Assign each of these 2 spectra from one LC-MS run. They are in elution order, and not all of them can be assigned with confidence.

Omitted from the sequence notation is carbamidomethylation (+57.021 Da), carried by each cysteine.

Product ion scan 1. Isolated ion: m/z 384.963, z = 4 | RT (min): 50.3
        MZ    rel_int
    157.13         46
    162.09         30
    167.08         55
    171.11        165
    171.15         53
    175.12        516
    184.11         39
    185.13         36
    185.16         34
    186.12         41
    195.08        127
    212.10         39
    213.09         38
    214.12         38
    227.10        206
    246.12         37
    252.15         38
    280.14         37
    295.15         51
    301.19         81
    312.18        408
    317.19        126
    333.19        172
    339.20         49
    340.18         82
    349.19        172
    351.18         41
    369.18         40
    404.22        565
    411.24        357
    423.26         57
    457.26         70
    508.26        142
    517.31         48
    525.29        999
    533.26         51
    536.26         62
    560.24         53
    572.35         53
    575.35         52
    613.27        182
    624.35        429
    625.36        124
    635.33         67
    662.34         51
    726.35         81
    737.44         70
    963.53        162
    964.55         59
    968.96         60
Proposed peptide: not identified

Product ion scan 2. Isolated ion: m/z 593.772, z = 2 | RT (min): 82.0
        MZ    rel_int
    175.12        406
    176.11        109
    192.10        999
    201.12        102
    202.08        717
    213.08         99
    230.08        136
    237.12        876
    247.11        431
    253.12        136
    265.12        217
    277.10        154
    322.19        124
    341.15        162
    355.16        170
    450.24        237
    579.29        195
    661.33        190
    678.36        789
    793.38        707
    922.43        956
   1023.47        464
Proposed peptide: YTEDVEQFR
Assignment confidence: 99%
Alternative assignments: n/a
Peak labels:
175.12: y1
237.12: a2
247.11: b2-H2O
265.12: b2
322.19: y2
450.24: y3
579.29: y4
661.33: y5-NH3
678.36: y5
793.38: y6
922.43: y7
1023.47: y8

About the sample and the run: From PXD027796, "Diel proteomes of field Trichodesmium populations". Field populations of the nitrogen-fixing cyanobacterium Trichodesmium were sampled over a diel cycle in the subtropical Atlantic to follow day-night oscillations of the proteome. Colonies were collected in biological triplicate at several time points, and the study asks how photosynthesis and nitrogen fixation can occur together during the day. Hand-picked colonies rinsed in filtered seawater, collected on 0.2 µm filters and flash frozen; SDS protein extraction, tube-gel trypsin digestion; 4 h C18 nanoLC gradient on a Q Exactive HF, MS1 m/z 380-1280, data-dependent acquisition. Proteins were subjected to digestion with trypsin. Instrument of acquisition: Q Exactive HF.